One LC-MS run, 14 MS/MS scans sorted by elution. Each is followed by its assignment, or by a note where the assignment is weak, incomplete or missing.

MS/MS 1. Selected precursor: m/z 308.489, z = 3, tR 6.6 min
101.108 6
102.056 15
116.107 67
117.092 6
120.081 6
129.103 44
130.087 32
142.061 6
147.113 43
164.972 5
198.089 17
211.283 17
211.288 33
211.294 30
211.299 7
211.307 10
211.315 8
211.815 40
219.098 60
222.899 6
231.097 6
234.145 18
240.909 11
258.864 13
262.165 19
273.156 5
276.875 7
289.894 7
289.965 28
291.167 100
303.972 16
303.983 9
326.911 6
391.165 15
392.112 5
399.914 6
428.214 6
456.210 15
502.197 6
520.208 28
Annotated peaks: a(1) 101.11, immonium E 102.06, y(1)-H2O 129.10, y(1)-NH3 130.09, y(1) 147.11, y(2) 234.15, y(3)-H2O 273.16, y(3) 291.17, b(3) 391.17, int. M[+15.9949]DE 392.11, b(4)-CH4SO 456.21, b(4)-H2O 502.20, b(4) 520.21
Peptide call: KM[+15.9949]DELGSK 0.99
Modified residues: oxidation on M2 | Calculated mass: 922.4430 Da | Explained intensity: 43% | Bond coverage: 5 of 7 | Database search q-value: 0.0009 | Organism: Mus musculus

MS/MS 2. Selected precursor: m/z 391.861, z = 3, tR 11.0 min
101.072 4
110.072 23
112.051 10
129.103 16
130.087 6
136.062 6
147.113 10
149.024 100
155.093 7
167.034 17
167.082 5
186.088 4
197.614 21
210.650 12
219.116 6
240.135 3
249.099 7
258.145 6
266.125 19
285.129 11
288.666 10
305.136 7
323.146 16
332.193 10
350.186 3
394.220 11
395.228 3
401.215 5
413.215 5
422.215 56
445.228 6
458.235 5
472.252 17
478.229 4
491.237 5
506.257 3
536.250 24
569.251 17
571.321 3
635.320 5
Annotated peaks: immonium Q 101.07, y(1)-H2O 129.10, y(1)-NH3 130.09, y(1) 147.11, y(2)-NH3 258.15, y(4)-CH4SO 472.25, y(4) 536.25
Peptide call: TYPLYM[+15.9949]NQK 0.70 / SRSHSRNSDK 0.05
The fragments do not clearly separate these candidates.

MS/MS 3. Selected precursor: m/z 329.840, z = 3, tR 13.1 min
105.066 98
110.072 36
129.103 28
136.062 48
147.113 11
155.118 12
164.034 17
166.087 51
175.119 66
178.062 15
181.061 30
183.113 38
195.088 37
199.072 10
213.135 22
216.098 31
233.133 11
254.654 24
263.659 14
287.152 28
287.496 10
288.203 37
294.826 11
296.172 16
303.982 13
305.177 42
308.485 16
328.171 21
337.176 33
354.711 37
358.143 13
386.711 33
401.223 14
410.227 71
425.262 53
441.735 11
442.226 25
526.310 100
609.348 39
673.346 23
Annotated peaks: immonium H 110.07, y(1) 175.12, b(2)-NH3 199.07, y(3)²⁺ 213.14, b(2) 216.10, y(4)-H2O²⁺ 254.65, y(4)²⁺ 263.66, y(2) 288.20, y(5)-CH4SO²⁺ 305.18, y(5)-H2O²⁺ 328.17, y(5)²⁺ 337.18, y(6)-CH4SO²⁺ 354.71, y(6)²⁺ 386.71, y(3) 425.26, y(7)-H2O²⁺ 441.74, y(7)-NH3²⁺ 442.23, y(4) 526.31, y(5)-CH4SO 609.35, y(5) 673.35
Peptide call: SQVM[+15.9949]THLR 0.99
Modified residues: oxidation on M4 | Calculated mass: 986.4967 Da | Explained intensity: 53% | Bond coverage: 6 of 7 | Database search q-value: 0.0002 | Organism: Mus musculus

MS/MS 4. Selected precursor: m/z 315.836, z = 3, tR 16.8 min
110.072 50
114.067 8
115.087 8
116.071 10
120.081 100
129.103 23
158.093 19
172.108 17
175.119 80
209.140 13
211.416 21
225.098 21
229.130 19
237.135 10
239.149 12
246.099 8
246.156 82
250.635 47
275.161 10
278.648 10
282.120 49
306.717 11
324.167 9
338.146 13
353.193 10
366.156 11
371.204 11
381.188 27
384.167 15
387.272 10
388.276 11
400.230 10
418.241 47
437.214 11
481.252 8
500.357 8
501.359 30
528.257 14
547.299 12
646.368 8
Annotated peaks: immonium H 110.07, immonium F 120.08, y(1)-NH3 158.09, y(1) 175.12, int. HV-CO 209.14, int. SH 225.10, y(2)-NH3 229.13, int. HV 237.14, y(2) 246.16, b(3) 282.12, int. SHV 324.17, a(4) 353.19, b(4) 381.19, y(4)-H2O 400.23, y(4) 418.24, b(5) 528.26, y(5)-H2O 547.30, y(6)-H2O 646.37
Peptide call: GSHVFTAAR 0.99
Modified residues: none | Calculated mass: 944.4828 Da | Explained intensity: 65% | Bond coverage: 5 of 8 | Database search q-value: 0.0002 | Organism: Mus musculus

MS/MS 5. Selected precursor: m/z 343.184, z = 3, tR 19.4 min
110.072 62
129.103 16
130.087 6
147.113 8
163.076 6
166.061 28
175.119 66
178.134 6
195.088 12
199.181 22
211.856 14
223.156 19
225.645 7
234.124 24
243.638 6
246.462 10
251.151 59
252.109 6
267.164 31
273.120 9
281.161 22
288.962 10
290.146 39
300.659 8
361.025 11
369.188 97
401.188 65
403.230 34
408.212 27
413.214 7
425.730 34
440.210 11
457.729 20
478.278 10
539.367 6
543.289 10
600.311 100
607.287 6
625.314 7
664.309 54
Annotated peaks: immonium H 110.07, y(1) 175.12, a(2) 199.18, int. HGG 252.11, y(2)-NH3 273.12, y(2) 290.15, y(7)-CH4SO²⁺ 369.19, y(7)²⁺ 401.19, y(3) 403.23, y(8)-CH4SO²⁺ 425.73, y(8)²⁺ 457.73, b(5) 478.28, y(5)-CH4SO 543.29, y(6)-CH4SO 600.31, y(5) 607.29, b(6) 625.31, y(6) 664.31
Peptide call: ILHGGM[+15.9949]IDR 0.99
Modified residues: oxidation on M6 | Calculated mass: 1026.5280 Da | Explained intensity: 64% | Bond coverage: 8 of 8 | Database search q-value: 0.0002 | Organism: Mus musculus

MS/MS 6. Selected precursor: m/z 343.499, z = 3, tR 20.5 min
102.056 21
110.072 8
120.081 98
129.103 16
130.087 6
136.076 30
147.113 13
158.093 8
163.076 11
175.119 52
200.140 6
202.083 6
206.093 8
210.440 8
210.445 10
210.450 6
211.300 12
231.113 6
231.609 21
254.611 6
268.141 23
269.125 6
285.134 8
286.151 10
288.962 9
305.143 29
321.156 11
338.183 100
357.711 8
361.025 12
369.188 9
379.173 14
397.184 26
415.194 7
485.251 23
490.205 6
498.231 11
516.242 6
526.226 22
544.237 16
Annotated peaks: a(1) 102.06, immonium F 120.08, immonium Y 136.08, y(1)-NH3 158.09, y(1) 175.12, b(2)-H2O 268.14, b(2)-NH3 269.13, b(2) 286.15, y(2)-NH3 321.16, y(2) 338.18, b(3)-H2O 397.18, b(3) 415.19, y(3) 485.25, a(4) 516.24, b(4)-H2O 526.23, b(4) 544.24
Peptide call: EREEFYR 0.99
Modified residues: none | Calculated mass: 1027.4723 Da | Explained intensity: 65% | Bond coverage: 5 of 6 | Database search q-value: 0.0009 | Organism: Mus musculus

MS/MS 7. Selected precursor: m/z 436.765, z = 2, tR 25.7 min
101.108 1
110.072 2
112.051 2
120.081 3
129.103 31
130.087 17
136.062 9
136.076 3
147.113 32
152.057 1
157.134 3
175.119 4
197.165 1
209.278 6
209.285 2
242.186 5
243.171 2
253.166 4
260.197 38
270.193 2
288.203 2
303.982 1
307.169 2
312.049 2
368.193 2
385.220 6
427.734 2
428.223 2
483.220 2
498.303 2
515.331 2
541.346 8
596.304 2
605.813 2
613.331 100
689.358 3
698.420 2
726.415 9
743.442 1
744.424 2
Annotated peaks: immonium K 101.11, y(1)-H2O 129.10, y(1)-NH3 130.09, y(1) 147.11, y(2)-H2O 242.19, y(2)-NH3 243.17, b(2)-NH3 253.17, y(2) 260.20, b(2) 270.19, b(5)²⁺ 307.17, b(3)-NH3 368.19, b(3) 385.22, b(4) 498.30, b(5)-NH3 596.30, b(5) 613.33, a(6) 698.42, b(6) 726.42
Peptide call: IRDIDLK 0.99
Modified residues: none | Calculated mass: 871.5127 Da | Explained intensity: 79% | Bond coverage: 5 of 6 | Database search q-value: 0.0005

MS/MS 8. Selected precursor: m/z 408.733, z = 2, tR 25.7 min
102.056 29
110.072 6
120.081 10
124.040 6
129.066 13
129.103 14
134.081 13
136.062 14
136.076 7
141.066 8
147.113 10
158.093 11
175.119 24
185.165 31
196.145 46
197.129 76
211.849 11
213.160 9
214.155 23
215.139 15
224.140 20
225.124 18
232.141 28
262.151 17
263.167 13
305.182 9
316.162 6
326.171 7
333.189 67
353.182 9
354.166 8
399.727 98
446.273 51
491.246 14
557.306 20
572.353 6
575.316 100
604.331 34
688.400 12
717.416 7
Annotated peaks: immonium E 102.06, y(1)-NH3 158.09, y(1) 175.12, int. IT-H2O 197.13, a(2) 214.16, int. IT 215.14, b(2)-H2O 224.14, b(2)-NH3 225.12, y(2) 232.14, y(3)-NH3 316.16, y(3) 333.19, b(3)-H2O 353.18, b(3)-NH3 354.17, precursor-H2O²⁺ 399.73, y(4) 446.27, y(5)-H2O 557.31, y(5) 575.32, y(6) 688.40
Peptide call: QLEITGR 0.99
Modified residues: none | Calculated mass: 815.4501 Da | Explained intensity: 67% | Bond coverage: 6 of 6 | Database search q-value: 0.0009

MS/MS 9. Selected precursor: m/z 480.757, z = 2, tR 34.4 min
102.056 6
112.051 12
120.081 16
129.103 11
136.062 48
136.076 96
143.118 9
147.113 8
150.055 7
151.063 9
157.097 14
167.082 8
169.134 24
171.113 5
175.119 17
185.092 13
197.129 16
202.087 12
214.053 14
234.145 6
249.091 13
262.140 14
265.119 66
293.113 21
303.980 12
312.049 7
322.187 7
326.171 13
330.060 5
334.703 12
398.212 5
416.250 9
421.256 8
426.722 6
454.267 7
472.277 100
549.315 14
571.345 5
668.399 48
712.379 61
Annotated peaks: immonium E 102.06, y(1)-H2O 129.10, immonium Y 136.08, y(1) 147.11, int. PV-CO 169.13, int. PV 197.13, y(2) 262.14, a(2) 265.12, b(2) 293.11, int. EPV 326.17, y(6)²⁺ 334.70, y(4)-H2O 454.27, y(4) 472.28, y(5) 571.35, y(6) 668.40
Peptide call: YEPVPLDK 0.99
Modified residues: none | Calculated mass: 959.4964 Da | Explained intensity: 57% | Bond coverage: 5 of 7 | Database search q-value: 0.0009 | Organism: Mus musculus

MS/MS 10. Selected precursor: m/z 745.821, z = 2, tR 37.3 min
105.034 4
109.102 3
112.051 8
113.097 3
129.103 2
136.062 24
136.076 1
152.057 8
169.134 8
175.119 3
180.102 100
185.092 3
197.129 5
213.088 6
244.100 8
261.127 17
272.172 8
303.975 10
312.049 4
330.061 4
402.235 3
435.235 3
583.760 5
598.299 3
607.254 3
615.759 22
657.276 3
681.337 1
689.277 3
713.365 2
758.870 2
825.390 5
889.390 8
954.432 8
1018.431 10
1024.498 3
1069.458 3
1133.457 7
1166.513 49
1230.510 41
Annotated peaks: immonium Y 136.08, y(1) 175.12, b(2)-CH4SO 197.13, b(2) 261.13, y(2) 272.17, y(3) 435.24, y(10)-CH4SO²⁺ 583.76, y(4) 598.30, y(10)²⁺ 615.76, y(11)-CH4SO²⁺ 657.28, y(5)-CH4SO 681.34, y(11)²⁺ 689.28, y(7)-CH4SO 825.39, y(7) 889.39, y(8)-CH4SO 954.43, y(8) 1018.43, y(9)-CH4SO 1069.46, y(9) 1133.46, y(10)-CH4SO 1166.51, y(10) 1230.51
Peptide call: LM[+15.9949]PDEGSM[+15.9949]YYPR 0.99
Modified residues: oxidation on M2 and oxidation on M8 | Calculated mass: 1489.6218 Da | Explained intensity: 50% | Bond coverage: 9 of 11 | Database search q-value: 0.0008 | Organism: Mus musculus

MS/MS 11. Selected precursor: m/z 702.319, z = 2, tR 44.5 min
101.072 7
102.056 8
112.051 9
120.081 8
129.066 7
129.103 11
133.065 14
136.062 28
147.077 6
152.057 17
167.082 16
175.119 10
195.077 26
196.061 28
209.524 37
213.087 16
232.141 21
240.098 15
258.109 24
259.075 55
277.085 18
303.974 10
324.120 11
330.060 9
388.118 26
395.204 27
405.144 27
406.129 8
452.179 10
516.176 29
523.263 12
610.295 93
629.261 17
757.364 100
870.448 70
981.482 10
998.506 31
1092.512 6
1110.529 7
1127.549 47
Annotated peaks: immonium Q 101.07, a(1) 102.06, immonium F 120.08, y(1) 175.12, b(2)-CH4SO 213.09, y(2) 232.14, int. EQ-H2O 240.10, int. EQ 258.11, b(2)-H2O 259.08, b(2) 277.09, b(3)-H2O 388.12, y(3) 395.20, int. M[+15.9949]EQ 405.14, b(3) 406.13, b(4)-H2O 516.18, y(4) 523.26, y(5) 610.30, b(5)-H2O 629.26, y(6) 757.36, y(7) 870.45, y(8)-NH3 981.48, y(8) 998.51, y(9)-NH3 1110.53, y(9) 1127.55
Peptide call: EM[+15.9949]EQLFSQYGR 0.99
Modified residues: oxidation on M2 | Calculated mass: 1402.6187 Da | Explained intensity: 74% | Bond coverage: 9 of 10 | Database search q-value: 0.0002 | Organism: Mus musculus

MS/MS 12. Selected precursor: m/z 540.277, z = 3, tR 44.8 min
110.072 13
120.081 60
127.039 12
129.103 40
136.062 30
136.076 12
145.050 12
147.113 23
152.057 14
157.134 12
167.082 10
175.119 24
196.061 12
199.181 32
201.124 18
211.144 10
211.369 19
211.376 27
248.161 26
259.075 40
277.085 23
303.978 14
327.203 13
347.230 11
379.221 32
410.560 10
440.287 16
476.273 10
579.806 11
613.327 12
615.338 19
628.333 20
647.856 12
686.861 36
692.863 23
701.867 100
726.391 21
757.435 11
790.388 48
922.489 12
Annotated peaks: y(1) 175.12, b(2)-H2O 259.08, b(2) 277.09, y(11)³⁺ 410.56, y(11)²⁺ 615.34, y(7)-CH4SO 726.39, y(7) 790.39
Peptide call: EM[+15.9949]IPTKLPNSLM[+15.9949]GR 0.90
Modified residues: oxidation on M2 and oxidation on M12 | Calculated mass: 1617.8218 Da | Explained intensity: 21% | Bond coverage: 4 of 13 | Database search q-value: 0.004 | Organism: Mus musculus

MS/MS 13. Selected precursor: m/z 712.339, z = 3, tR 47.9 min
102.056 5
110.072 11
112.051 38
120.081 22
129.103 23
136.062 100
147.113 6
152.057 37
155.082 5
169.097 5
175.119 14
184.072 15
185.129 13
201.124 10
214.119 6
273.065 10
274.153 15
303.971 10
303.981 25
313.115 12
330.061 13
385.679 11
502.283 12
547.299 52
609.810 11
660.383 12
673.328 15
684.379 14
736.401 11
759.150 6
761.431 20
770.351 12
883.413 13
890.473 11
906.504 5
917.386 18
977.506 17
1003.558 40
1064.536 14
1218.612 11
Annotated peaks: a(1) 102.06, immonium H 110.07, immonium F 120.08, y(1) 175.12, a(2) 201.12, y(5)²⁺ 274.15, b(7)²⁺ 385.68, y(5) 547.30, y(12)²⁺ 609.81, y(6) 660.38, y(7) 761.43, b(7) 770.35, y(8) 890.47, b(8) 917.39, y(9) 977.51, y(10) 1064.54, y(12) 1218.61
Peptide call: EVHGISM[+15.9949]M[+15.9949]PGSSETLPAGFR 0.90
Modified residues: oxidation on M7 and oxidation on M8 | Calculated mass: 2133.9823 Da | Explained intensity: 38% | Bond coverage: 9 of 19 | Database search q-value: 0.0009 | Organism: Mus musculus

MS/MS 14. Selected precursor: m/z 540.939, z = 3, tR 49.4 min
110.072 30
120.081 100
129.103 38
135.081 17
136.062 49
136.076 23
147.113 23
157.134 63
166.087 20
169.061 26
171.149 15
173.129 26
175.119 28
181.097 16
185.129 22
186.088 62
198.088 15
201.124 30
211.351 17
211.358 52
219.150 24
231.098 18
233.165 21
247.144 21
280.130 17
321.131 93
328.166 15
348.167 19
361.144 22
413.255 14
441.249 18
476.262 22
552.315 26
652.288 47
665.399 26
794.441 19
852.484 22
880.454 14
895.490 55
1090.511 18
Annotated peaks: immonium H 110.07, immonium F 120.08, immonium Y 136.08, b(2)-NH3 169.06, y(1) 175.12, b(2) 186.09, b(9)-H2O²⁺ 476.26, y(5) 652.29, y(9) 1090.51
Peptide call: GQVFVLSTHPYGC[+57.0215]R 0.90
Modified residues: carbamidomethylation on C13 | Calculated mass: 1619.7878 Da | Explained intensity: 30% | Bond coverage: 4 of 13 | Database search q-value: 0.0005 | Organism: Mus musculus

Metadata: Taxonomy: Mus musculus. The sample: material: brain hemisphere dissociated cells; genotype: wild type (R6/2 littermate); treatment: UV cross-linked (254 nm); extract: oligo(dT) pull-down of RNA-bound peptides; method: Q Exactive HF, C18 nanoLC, DDA. Protease: trypsin. Fragmentation technique: HCD.